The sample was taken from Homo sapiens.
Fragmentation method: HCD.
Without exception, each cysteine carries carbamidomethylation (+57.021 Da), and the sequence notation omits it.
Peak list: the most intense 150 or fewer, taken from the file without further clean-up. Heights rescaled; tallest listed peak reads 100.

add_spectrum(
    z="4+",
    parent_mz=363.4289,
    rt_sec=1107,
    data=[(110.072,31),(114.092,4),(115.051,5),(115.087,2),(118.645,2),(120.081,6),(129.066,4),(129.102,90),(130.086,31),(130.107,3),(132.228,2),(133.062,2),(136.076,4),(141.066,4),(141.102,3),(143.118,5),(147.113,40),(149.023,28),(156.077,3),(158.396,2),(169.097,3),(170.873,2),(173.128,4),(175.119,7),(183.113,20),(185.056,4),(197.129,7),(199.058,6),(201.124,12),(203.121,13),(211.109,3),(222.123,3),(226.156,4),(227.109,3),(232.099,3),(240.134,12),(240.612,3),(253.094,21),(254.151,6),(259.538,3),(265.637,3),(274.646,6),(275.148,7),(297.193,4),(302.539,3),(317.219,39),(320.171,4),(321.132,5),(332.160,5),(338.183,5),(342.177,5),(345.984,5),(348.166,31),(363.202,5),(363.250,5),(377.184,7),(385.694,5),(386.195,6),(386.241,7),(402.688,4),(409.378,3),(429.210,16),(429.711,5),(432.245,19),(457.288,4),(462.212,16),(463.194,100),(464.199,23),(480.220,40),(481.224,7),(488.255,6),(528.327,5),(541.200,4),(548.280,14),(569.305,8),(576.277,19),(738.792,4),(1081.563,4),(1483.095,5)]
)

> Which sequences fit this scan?
EVHDISSNHN(deam)GLK [near certain]

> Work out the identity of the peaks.
imm H = 110.072, y1-H2O = 129.102, y1-NH3 = 130.086, y1-H2O iso1 = 130.107, y1 = 147.113, a2 = 201.124, b2-H2O = 211.109, b4-H2O++ = 232.099, internal HD = 253.094, y3 = 317.219, b6-H2O++ = 332.160, a3 = 338.183, y6++ = 342.177, b3-H2O = 348.166, y7-NH3++ = 377.184, y7++ = 385.694, y8++ = 429.210, y8++ iso1 = 429.711, y4 = 432.245, b4-H2O = 463.194, b4-H2O iso1 = 464.199, y5 = 569.305, b5-H2O = 576.277

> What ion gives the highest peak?
The ion b4-H2O accounts for m/z 463.194: the first 4 residues (EVHD), charge 1+ after loss of water.

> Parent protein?
Copine-4 (CPNE4, Q96A23), residues 94 to 106.